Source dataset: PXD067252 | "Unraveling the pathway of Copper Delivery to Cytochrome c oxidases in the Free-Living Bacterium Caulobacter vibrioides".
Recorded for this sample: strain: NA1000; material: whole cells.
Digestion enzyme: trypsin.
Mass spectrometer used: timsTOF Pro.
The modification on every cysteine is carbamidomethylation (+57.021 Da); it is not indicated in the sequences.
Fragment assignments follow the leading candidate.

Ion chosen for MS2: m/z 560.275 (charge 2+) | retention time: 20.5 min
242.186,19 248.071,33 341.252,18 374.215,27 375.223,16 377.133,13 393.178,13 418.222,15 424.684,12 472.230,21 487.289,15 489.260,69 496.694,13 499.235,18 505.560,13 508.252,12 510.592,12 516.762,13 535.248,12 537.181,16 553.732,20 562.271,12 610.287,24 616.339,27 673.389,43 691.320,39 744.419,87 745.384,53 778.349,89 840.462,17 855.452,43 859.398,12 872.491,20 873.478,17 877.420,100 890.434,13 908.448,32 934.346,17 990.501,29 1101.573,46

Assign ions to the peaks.
375.223 is y3 +EVK; 489.260 is y4 +N; 673.389 is y6 +LA; 744.419 is y7 +A; 872.491 is y8 +Q; 516.762 is y9^2 +C; 248.071 is b2 +SC; 855.452 is y8-17; 508.252 is y9-17^2

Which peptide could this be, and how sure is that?
SCQALANEVK
Certainty: confident, 99%
Next best: none found
Likely also present: KIVSSDAGWR (2+, m/z 559.80): 242.186 is b2; 418.222 is y3; 691.320 is y6; 778.349 is y7; 877.420 is y8; 990.501 is y9